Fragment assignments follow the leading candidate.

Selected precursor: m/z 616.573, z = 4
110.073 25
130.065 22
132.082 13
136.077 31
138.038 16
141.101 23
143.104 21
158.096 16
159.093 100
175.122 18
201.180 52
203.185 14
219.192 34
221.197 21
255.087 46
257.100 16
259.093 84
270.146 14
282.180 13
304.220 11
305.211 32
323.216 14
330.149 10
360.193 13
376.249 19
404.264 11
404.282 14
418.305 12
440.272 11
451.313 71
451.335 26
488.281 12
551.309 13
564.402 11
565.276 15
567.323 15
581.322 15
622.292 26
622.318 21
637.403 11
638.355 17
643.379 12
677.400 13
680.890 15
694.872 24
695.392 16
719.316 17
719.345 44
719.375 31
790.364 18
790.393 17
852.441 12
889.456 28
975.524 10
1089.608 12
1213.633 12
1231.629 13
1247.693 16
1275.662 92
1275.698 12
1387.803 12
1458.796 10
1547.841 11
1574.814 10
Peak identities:
Imm-W: 159.093
y1+: 175.122
tag ion: 305.211
b6++: 488.281
y5+: 565.276
b7++: 581.322
y6+: 622.292
b9++: 694.872
y7+: 719.345
y8+: 790.393
y9+: 889.456
b8+: 1275.662
b10+: 1574.814
Matches:
- (itraq8)-LDRGQTWNLWVAPGTTMGR - 50%
- (itraq8)-LDRGQTWNIWVAPGTTMGR - 50%
I/L variants: identical fragment masses.
Measured neutral mass: 2462.263 Da

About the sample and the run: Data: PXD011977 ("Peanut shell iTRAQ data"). Taxonomy: Arachis hypogaea. Proteolytic enzyme: trypsin. Instrument for these spectra: TripleTOF 5600.